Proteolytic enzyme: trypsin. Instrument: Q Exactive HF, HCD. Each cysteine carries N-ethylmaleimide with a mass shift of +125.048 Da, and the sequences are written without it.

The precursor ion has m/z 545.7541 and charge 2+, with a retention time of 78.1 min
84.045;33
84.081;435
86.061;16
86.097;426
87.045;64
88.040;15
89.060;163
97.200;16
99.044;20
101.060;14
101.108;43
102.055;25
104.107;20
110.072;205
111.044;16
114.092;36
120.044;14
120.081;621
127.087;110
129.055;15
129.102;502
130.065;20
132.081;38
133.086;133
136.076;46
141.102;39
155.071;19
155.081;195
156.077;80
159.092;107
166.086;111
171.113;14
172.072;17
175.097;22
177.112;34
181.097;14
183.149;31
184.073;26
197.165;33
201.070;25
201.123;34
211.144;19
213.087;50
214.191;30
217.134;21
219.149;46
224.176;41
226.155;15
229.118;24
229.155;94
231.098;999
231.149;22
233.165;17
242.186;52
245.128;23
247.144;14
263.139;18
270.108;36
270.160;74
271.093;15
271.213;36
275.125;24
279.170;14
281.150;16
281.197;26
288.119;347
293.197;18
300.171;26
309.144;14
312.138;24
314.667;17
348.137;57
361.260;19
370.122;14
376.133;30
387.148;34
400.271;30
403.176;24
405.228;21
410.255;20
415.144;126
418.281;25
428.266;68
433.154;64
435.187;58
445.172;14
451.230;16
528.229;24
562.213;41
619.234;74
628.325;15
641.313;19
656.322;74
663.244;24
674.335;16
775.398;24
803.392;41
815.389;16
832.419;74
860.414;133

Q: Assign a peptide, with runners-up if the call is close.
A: KIWCFGPD (98%)

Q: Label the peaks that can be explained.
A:
mz,ion
84.081,imm. K-NH3
86.097,imm. L/I
88.040,imm. D
101.108,a1
120.081,imm. F
127.087,int. GP-CO
155.081,int. GP
159.092,imm. W
213.087,y2-H2O
214.191,a2
224.176,b2-H2O
231.098,y2
242.186,b2
270.108,y3-H2O
288.119,y3
300.171,int. IW
348.137,int. CF-CO
376.133,int. CF
387.148,int. WC-CO
400.271,a3
410.255,b3-H2O
415.144,int. WC
428.266,b3
433.154,int. CFG
435.187,y4
528.229,int. IWC
562.213,int. WCF
619.234,int. WCFG
628.325,a4
656.322,b4
663.244,y5
775.398,a5
803.392,b5
832.419,a6
860.414,b6